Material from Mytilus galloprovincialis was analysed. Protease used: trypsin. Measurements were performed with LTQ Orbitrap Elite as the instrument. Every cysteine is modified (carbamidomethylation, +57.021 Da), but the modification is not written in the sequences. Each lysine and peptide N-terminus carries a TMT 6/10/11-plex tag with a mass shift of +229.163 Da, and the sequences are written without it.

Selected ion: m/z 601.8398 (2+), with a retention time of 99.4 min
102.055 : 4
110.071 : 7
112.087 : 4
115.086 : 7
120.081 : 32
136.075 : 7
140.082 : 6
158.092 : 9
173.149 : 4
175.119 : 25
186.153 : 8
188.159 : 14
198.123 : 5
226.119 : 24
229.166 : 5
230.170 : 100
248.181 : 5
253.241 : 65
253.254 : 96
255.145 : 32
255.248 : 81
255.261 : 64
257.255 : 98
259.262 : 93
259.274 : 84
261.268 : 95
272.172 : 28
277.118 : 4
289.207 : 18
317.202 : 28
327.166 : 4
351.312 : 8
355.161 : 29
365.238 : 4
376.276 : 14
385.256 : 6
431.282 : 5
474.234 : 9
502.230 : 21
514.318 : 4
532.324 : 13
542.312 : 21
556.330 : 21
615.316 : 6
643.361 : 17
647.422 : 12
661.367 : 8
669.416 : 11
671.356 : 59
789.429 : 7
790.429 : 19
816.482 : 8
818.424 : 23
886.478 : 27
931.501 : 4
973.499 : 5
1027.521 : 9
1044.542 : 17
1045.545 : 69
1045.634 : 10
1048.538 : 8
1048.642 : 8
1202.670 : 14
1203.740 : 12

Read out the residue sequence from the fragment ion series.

Precursor m/z 601.8398 at 2+ works out to 1201.665 Da neutral mass.

The y series goes from the C-terminus, and its starting value is water plus a proton (19.018):
y1 175.119: +156.101 = R
y2 272.172: +97.053 = P
y3 385.256: +113.084 = L/I
y4 532.324: +147.068 = F
y5 661.367: +129.043 = E
y6 789.429: +128.062 = Q
y7 886.478: +97.049 = P
Last y ion to whole peptide (MH+): 316.19 = S with the terminal +229.16

b ions: N-terminus first, starting mass one proton (1.007):
b1 317.202: +316.195 = S with the terminal +229.16
b3 542.312: +225.110 = a gap that may be P + Q (this step gives no order)
b4 671.356: +129.044 = E
b5 818.424: +147.068 = F
b6 931.501: +113.077 = L/I
End of the b ladder to MH+ - H2O: 253.16 = a gap that may be P + R (this step gives no order)

Record: peptide SPQEFIPR, matched; mass 1201.666 Da, calculated. The masses do not tell L from I, so that choice is not read from the ladders.

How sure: near certain, 99%
Assignments:
m/z 230.170: tag ion
m/z 671.356: b4
m/z 120.081: imm(F)
m/z 255.145: y2-NH3
m/z 355.161: int(PQE)
m/z 272.172: y2
m/z 317.202: b1
m/z 886.478: y7
m/z 175.119: y1
m/z 818.424: b5
m/z 502.230: int(PQEF)
m/z 542.312: b3
m/z 790.429: a5
m/z 289.207: a1
m/z 643.361: y5-H2O
m/z 1202.670: parent
m/z 532.324: y4
m/z 158.092: y1-NH3
m/z 661.367: y5
m/z 789.429: y6
m/z 615.316: int(PQEFI)
m/z 385.256: y3
m/z 102.055: imm(E)
m/z 514.318: a3
m/z 112.087: imm(R-NH3)
m/z 931.501: b6